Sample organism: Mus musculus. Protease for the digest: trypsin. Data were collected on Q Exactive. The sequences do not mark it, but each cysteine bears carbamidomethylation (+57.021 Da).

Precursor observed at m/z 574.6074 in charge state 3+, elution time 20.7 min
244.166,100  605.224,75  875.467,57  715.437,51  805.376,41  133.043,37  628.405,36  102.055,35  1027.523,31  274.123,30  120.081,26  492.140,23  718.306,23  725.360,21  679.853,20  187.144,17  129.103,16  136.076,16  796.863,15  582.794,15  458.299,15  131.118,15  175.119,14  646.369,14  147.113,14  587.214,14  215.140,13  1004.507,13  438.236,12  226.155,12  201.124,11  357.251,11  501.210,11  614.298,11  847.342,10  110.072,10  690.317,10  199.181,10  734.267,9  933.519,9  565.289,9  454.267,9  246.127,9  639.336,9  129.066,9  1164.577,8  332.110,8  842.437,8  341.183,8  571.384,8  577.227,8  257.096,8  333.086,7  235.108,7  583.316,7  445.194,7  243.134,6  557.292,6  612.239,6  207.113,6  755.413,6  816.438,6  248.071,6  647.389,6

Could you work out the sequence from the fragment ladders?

Given a precursor m/z of 574.6074 and a charge of 3+, the neutral mass equals 1720.800 Da.

y ions in order from the C-terminus, measured from water plus a proton (19.018):
y1 147.113: +128.095 = K
y2 244.166: +97.053 = P
y3 357.251: +113.085 = L/I
y4 458.299: +101.048 = T
y5 571.384: +113.085 = L/I
y6 628.405: +57.021 = G
y7 715.437: +87.032 = S
y8 875.467: +160.030 = C(+57.02)
y9 1004.507: +129.040 = E
The whole peptide (MH+) lies 717.30 above the last y ion, matching an open gap

b-ion ladder, read starting at the N-terminus, from a single proton (1.007):
b2 274.123: +273.116 = perhaps C(+57.02) + L/I, or S + W (order unknown)
b? 605.224: +331.101 = an open gap
b? 718.306: +113.082 = L/I

These steps get as far as <273.116><331.101>LECSGLTLPK, leaving the gaps open. Mass does not tell L from I, so L stands for either.

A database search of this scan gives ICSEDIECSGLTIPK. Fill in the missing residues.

- IC[+57.0215]: calculated 273.115, observed 273.116
- SED: calculated 331.102, observed 331.101
Whole peptide: calculated 1720.801 Da, measured 1720.800.

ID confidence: 99%
Labelled peaks: 244.17 y2 | 605.22 b5 | 875.47 y8 | 715.44 y7 | 133.04 immonium C(cam) | 628.41 y6 | 102.06 immonium E | 274.12 b2 | 492.14 CSED internal | 718.31 b6 | 187.14 LT-CO internal | 129.10 y1-H2O | 458.30 y4 | 147.11 y1 | 587.21 b5-H2O | 215.14 LT internal | 1004.51 y9 | 438.24 y8^2 | 226.16 y2-H2O | 357.25 y3 | 690.32 a6 | 246.13 a2 | 332.11 SED internal | 571.38 y5 | 577.23 a5 | 445.19 SEDI internal | 243.13 IE internal | 248.07 CS internal